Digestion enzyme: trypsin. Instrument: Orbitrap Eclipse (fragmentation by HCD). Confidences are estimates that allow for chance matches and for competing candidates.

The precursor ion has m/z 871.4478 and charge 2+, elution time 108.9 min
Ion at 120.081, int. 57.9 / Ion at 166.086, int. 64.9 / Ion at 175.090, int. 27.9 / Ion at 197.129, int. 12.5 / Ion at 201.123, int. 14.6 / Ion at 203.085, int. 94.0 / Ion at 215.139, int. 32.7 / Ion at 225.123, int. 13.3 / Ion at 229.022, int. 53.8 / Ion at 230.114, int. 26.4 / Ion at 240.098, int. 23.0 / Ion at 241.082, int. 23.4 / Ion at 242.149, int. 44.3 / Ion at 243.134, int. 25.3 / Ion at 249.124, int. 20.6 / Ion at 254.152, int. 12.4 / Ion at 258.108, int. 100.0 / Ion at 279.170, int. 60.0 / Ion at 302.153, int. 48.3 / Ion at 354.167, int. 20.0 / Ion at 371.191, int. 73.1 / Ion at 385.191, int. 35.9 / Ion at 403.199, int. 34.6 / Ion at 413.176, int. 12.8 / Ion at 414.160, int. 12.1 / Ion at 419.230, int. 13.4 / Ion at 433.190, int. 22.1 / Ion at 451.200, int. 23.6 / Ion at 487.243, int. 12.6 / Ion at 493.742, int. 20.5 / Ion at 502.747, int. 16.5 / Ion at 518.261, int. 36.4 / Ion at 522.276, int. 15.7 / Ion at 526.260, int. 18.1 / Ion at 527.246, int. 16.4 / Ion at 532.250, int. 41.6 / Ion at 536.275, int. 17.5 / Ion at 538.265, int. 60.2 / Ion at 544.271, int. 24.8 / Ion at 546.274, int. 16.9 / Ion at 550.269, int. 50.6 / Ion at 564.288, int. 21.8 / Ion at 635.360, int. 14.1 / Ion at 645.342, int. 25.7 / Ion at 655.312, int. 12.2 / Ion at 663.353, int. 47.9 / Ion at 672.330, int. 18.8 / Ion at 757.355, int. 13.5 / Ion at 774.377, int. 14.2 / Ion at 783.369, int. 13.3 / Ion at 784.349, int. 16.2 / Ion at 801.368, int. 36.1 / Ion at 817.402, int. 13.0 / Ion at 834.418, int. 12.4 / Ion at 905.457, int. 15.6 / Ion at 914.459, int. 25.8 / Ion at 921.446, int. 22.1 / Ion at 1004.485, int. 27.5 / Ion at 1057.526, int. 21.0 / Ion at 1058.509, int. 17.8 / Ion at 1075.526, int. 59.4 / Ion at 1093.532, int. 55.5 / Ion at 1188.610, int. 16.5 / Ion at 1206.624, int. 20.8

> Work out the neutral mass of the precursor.
Mass (neutral) 1740.881 Da, computed as (m/z − 1.00728) × 2.

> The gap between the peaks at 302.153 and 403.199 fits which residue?
The residue mass of threonine (T) is 101.048, which matches the gap of 101.046.

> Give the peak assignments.
  166.09 y1
  279.17 y2
  536.28 y4
  203.09 b2
  302.15 b3
  403.20 b4
  550.27 b5
  663.35 b6
  834.42 b8
  921.45 b9
  1093.53 b11
  1206.62 b12
  518.26 y4-H2O
  385.19 b4-H2O
  645.34 b6-H2O
  1004.49 b10-H2O
  1075.53 b11-H2O
  1188.61 b12-H2O
  175.09 a2
  522.28 a5
  635.36 a6
  201.12 int VT
  215.14 int EL-CO
  225.12 int EL-H2O
  230.11 int QE-CO
  240.10 int QE-H2O
  242.15 int IQ
  243.13 int EL
  249.12 int TF
  258.11 int QE
  371.19 int IQE
  419.23 int AVTF
  120.08 imm F

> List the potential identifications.
MAVTFIGNSTAIQELF
Posterior probability: 0.99
Also possible: nothing close